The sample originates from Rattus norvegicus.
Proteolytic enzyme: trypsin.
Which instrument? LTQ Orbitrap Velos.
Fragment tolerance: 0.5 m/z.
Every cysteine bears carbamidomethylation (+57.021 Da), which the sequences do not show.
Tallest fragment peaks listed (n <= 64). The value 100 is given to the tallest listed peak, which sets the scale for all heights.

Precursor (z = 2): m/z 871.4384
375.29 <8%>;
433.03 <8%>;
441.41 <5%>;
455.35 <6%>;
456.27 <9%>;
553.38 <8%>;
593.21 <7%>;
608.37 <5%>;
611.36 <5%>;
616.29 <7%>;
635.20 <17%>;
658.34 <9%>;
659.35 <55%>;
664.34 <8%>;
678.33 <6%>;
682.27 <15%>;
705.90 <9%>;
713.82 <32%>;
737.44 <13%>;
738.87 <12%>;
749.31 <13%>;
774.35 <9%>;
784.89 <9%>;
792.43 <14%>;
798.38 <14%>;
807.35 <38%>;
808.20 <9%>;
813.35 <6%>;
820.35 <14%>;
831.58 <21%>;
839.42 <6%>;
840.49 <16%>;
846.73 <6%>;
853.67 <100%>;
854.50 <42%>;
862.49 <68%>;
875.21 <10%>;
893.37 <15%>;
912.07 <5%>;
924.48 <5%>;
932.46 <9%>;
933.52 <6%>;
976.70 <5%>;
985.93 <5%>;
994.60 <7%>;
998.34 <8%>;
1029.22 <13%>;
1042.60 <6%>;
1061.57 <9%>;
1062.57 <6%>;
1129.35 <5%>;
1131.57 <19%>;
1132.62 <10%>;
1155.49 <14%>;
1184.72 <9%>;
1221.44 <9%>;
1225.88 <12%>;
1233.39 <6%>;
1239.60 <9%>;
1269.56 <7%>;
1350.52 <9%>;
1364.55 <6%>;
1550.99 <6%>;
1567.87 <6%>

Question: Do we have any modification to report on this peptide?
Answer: Modifications to report: none.

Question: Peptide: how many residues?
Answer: Peptide length = 15 residues.

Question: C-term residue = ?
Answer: Arginine, i.e. R.

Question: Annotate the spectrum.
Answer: y3 +SIR 375.29, y5 +IQ 616.29, y7 +SQ 831.58, y8 +T 932.46, y10 +AQ 1131.57, y11 2+ +H 635.20, y13 2+ +GT 713.82, y14 2+ +W 807.35, b5 611.36, b6 +A 682.27, b9 +QTS 998.34, b11 +QI 1239.60, b14 +QSI 1567.87, y7-H2O 813.35, y9-H2O 1042.60, b4-H2O 456.27, b5-H2O 593.21, b6-H2O 664.34, b7-H2O 792.43, b8-H2O 893.37, b11-H2O 1221.44, b12-NH3 1350.52, parent-H2O 2+ 862.49, y8 M+1 933.52, y10 M+1 1132.62

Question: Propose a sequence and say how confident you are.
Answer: EWGTHAQTSQIQSIR [firm, 99%]

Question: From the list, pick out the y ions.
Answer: y3, y5, y7, y8, y10, y11, y13 and y14.

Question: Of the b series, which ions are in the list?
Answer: b5, b6, b9, b11 and b14.

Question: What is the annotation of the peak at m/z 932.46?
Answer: The signal at m/z 932.46 corresponds to y8, namely the last 8 residues (TSQIQSIR), charge 1+.